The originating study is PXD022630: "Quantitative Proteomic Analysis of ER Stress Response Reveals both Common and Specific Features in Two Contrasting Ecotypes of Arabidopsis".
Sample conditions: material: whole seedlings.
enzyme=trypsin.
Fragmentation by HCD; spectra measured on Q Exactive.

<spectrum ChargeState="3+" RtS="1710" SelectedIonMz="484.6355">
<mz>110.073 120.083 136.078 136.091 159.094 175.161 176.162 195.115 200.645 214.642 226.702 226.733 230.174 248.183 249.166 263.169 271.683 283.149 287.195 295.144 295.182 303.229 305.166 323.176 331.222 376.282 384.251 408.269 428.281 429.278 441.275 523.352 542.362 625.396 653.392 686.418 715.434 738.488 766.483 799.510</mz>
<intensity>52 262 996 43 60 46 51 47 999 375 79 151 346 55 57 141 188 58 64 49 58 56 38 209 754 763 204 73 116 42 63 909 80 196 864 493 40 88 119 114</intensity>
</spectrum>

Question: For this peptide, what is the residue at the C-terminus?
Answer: Lysine, i.e. K.

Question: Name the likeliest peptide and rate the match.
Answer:
- [TMT6plex]-TPPQIYFK[TMT6plex] [firm]

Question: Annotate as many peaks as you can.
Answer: imm. Y 136.078 | y2 523.352 | b4 653.392 | y1 376.282 | b1 331.222 | y3 686.418 | tag ion 230.174 | imm. F 120.083 | int(PPQ) 323.176 | a4 625.396 | b5 766.483 | b2 428.281 | y4 799.510 | a5 738.488 | a1 303.229 | int(PP) 195.115 | b2+i 429.278

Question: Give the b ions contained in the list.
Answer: b1, b2, b4 and b5.

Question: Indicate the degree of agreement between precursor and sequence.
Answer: Theoretical m/z 484.6269; mass error +17.7 ppm.

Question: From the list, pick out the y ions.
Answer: y1, y2, y3 and y4.